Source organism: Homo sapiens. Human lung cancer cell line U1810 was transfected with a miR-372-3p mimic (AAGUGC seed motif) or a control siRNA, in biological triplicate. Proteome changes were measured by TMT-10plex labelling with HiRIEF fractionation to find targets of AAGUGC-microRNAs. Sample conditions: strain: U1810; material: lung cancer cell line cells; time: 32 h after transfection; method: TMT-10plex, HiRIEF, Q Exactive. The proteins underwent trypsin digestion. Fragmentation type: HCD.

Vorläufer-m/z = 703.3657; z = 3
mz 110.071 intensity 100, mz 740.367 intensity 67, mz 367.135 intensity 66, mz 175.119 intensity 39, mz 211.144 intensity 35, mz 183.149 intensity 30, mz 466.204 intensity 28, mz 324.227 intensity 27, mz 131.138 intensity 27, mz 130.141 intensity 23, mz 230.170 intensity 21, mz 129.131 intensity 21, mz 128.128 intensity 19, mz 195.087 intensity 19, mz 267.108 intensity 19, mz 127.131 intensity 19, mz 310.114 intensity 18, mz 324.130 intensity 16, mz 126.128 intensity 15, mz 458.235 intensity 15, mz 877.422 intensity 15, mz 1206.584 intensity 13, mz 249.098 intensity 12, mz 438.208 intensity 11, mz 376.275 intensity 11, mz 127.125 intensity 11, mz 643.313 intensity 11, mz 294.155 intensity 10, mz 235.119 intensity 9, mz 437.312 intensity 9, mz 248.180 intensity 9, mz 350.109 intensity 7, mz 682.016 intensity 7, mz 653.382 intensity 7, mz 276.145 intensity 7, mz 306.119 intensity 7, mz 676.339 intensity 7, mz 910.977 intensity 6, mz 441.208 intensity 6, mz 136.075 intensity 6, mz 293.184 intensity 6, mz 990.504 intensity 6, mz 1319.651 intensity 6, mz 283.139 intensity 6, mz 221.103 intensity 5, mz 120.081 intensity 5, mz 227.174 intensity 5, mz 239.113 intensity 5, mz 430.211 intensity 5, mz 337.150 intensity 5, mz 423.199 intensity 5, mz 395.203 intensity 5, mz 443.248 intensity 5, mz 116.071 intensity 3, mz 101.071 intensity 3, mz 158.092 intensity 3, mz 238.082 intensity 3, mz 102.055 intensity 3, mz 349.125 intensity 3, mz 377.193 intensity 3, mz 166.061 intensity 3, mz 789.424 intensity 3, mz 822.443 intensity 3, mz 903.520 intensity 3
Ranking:
  [+43.0058]-EHGVPILISEIHPGQPADR	99%
Calculated mass: 2107.0811 Da; Cleavages seen: 12 of 18; From protein: Golgi-associated PDZ and coiled-coil motif-containing protein (GOPC, Q9HD26); Organism: Homo sapiens; Neutral mass: 2107.075 Da
Fragment ions: 101.071 = Imm-Q | 102.055 = Imm-E | 110.071 = Imm-H | 158.092 = y1-NH3 | 175.119 = y1 | 183.149 = internal PI-CO | 195.087 = internal HG | 211.144 = internal PI | 227.174 = internal IL | 235.119 = internal HP | 283.139 = internal PGQ | 294.155 = internal HGV | 310.114 = b2 | 324.227 = internal PIL | 349.125 = b3-H2O | 367.135 = b3 | 430.211 = y8-H2O++ | 437.312 = internal PILI | 438.208 = a4 | 441.208 = y4-NH3 | 443.248 = internal LISE | 458.235 = y4 | 466.204 = b4 | 643.313 = y6 | 653.382 = internal PILISE | 676.339 = b6 | 740.367 = y7 | 789.424 = b7 | 877.422 = y8 | 990.504 = y9 | 1206.584 = y11